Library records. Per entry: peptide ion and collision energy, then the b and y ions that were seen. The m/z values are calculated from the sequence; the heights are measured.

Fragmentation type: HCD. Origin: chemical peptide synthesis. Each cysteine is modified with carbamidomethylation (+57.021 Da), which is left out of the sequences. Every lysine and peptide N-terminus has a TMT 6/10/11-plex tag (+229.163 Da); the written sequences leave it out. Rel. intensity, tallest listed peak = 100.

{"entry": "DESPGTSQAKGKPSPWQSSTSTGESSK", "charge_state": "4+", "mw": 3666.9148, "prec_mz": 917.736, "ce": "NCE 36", "MZ": [345.197, 376.276, 463.308, 474.240, 550.340, 561.272, 625.358, 679.382, 686.719, 730.393, 736.404, 781.097, 816.394, 823.783, 837.452, 852.794, 881.804, 915.487, 924.484, 937.533, 944.497, 951.517, 978.180, 997.187, 1025.531, 1029.575, 1031.484, 1036.557, 1040.201, 1065.568, 1069.212, 1102.521, 1105.079, 1108.582, 1112.563, 1199.595, 1235.171, 1278.687, 1327.654, 1610.786, 1794.871], "intensity": [20, 32, 33, 29, 54, 32, 57, 24, 37, 32, 75, 43, 6, 100, 48, 40, 38, 34, 56, 42, 22, 13, 15, 11, 40, 16, 9, 16, 23, 18, 9, 10, 16, 12, 37, 59, 13, 11, 19, 11, 11], "annotation": ["b1", "y1", "y2", "b2", "y3", "b3", "b12+++", "y4", "b14+++", "b10++", "y5", "b16+++", "b6", "b17+++", "y6", "b18+++", "b19+++", "b20+++", "y7", "b12++", "b21+++", "y21+++", "b22+++", "b23+++", "y8", "b14++", "b8", "y24+++", "b24+++", "y25+++", "b25+++", "b9", "y17++", "y26+++", "y9", "y10", "b17++", "b18++", "y11", "y13", "y15"]}

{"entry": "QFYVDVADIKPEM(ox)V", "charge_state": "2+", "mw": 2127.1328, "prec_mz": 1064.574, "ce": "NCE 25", "MZ": [265.122, 358.229, 491.217, 505.297, 668.361, 767.429, 819.469, 848.475, 867.995, 882.456, 932.516, 961.559, 981.524, 1006.034, 1052.561, 1076.586, 1147.623, 1167.588, 1246.691, 1280.672, 1361.718, 1460.787, 1623.850, 1637.930, 1770.919], "intensity": [2, 16, 25, 12, 17, 16, 100, 18, 2, 36, 20, 30, 14, 15, 12, 9, 12, 36, 18, 15, 11, 5, 2, 11, 4], "annotation": ["y2", "b1", "y4", "b2", "b3", "b4", "b10++", "y5", "b11++", "b5", "b12++", "y6", "b6", "b13++", "b7", "y7", "y8", "b8", "y9", "b9", "y10", "y11", "y12", "b10", "y13"]}

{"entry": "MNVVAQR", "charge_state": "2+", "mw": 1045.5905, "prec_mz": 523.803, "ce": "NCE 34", "MZ": [175.119, 303.178, 361.211, 374.215, 473.283, 475.254, 572.352, 574.322, 673.390, 686.394, 744.428, 872.486], "intensity": [100, 6, 28, 9, 16, 35, 12, 90, 97, 41, 70, 36], "annotation": ["y1", "y2", "b1", "y3", "y4", "b2", "y5", "b3", "b4", "y6", "b5", "b6"]}

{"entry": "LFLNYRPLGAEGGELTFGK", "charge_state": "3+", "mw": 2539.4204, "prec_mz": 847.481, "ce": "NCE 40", "MZ": [290.686, 343.254, 376.276, 433.297, 490.323, 518.811, 567.337, 580.366, 603.407, 623.879, 652.390, 681.413, 687.908, 717.450, 752.430, 780.940, 794.497, 809.451, 830.965, 873.972, 880.513, 912.496, 923.540, 930.514, 969.518, 980.561, 981.038, 1026.060, 1036.614, 1037.583, 1054.573, 1083.083, 1099.594, 1166.625, 1237.663, 1246.751, 1294.684, 1303.772, 1407.768, 1503.852, 1504.821, 1560.874, 1617.895, 1746.938], "intensity": [2, 100, 53, 96, 88, 18, 3, 83, 58, 4, 6, 71, 5, 81, 18, 5, 35, 16, 5, 60, 35, 7, 9, 19, 8, 12, 12, 13, 11, 39, 6, 4, 29, 12, 8, 3, 19, 2, 4, 6, 29, 4, 4, 9], "annotation": ["y3++", "b1", "y1", "y2", "b2", "b6++", "b7++", "y3", "b3", "b8++", "b9++", "y4", "b10++", "b4", "b11++", "b12++", "y5", "b13++", "y14++", "b14++", "b5", "y15++", "y6", "b15++", "y16++", "y7", "b16++", "y17++", "b6", "y8", "b17++", "b18++", "y18++", "y9", "y10", "b8", "y11", "b9", "y12", "b11", "y13", "b12", "b13", "b14"]}

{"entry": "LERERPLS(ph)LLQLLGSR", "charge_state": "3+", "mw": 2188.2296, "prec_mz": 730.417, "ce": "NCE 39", "MZ": [175.119, 262.151, 314.703, 319.172, 343.254, 379.224, 432.257, 457.274, 472.297, 505.801, 545.341, 562.343, 628.398, 673.399, 757.441, 758.926, 786.483, 879.497, 899.567], "intensity": [100, 8, 9, 22, 24, 7, 24, 90, 38, 7, 25, 22, 17, 38, 15, 6, 34, 9, 29], "annotation": ["y1", "y2", "b3++", "y3", "b1", "b4++", "y4", "b5++", "b2", "b6++", "y5", "b7++", "b3", "y6", "b4", "b10++", "y7", "b12++", "y8"]}

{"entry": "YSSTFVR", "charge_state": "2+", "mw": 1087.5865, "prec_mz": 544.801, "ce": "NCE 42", "MZ": [175.119, 274.187, 393.234, 421.256, 480.266, 522.303, 567.298, 609.336, 668.345, 696.367, 815.414], "intensity": [100, 5, 15, 5, 12, 2, 22, 7, 63, 19, 28], "annotation": ["y1", "y2", "b1", "y3", "b2", "y4", "b3", "y5", "b4", "y6", "b5"]}

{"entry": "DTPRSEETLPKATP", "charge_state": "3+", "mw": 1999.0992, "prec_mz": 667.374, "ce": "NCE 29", "MZ": [116.071, 217.118, 345.197, 350.203, 371.737, 393.719, 446.245, 458.240, 522.762, 573.285, 629.827, 645.413, 678.354, 742.466, 777.938, 828.462, 856.983, 892.501, 943.025, 956.598, 1085.640, 1258.648], "intensity": [40, 20, 80, 47, 20, 13, 13, 73, 93, 47, 100, 13, 7, 80, 13, 53, 13, 13, 20, 13, 7, 13], "annotation": ["y1", "y2", "b1", "b4++", "y5++", "b5++", "b2", "b6++", "b7++", "b8++", "b9++", "y4", "b10++", "y5", "y12++", "y13++", "b11++", "b12++", "b13++", "y7", "y8", "b9"]}

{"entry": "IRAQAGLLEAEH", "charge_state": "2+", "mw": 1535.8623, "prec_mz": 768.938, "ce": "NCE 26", "MZ": [156.077, 285.119, 343.254, 356.156, 485.199, 499.355, 526.843, 591.364, 598.283, 626.882, 691.404, 698.451, 711.367, 839.426, 939.594, 1052.678, 1181.720, 1252.757, 1381.800], "intensity": [83, 16, 2, 16, 12, 3, 5, 30, 7, 23, 100, 3, 2, 2, 7, 8, 18, 16, 51], "annotation": ["y1", "y2", "b1", "y3", "y4", "b2", "b8++", "b9++", "y5", "b10++", "b11++", "b4", "y6", "y8", "b7", "b8", "b9", "b10", "b11"]}

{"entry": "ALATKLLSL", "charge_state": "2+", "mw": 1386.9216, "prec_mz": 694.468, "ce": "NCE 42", "MZ": [132.102, 219.134, 301.207, 414.291, 472.321, 485.328, 528.863, 585.405, 586.376, 628.921, 802.560, 903.608, 943.634, 974.645, 1087.729], "intensity": [2, 6, 100, 68, 95, 56, 83, 45, 32, 19, 11, 15, 1, 14, 9], "annotation": ["y1", "y2", "b1", "b2", "b5++", "b3", "b6++", "b7++", "b4", "b8++", "y5", "y6", "b5", "y7", "y8"]}

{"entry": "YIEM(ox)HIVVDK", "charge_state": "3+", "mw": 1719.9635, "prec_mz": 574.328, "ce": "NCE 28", "MZ": [376.276, 393.234, 460.231, 470.295, 491.303, 506.318, 516.773, 543.813, 566.307, 590.371, 615.841, 635.360, 673.355, 689.440, 782.396, 802.524, 919.455], "intensity": [34, 2, 82, 4, 32, 4, 38, 4, 24, 63, 3, 14, 1, 100, 20, 12, 8], "annotation": ["y1", "b1", "b5++", "y6++", "y2", "b2", "b6++", "y7++", "b7++", "y3", "b8++", "b3", "b9++", "y4", "b4", "y5", "b5"]}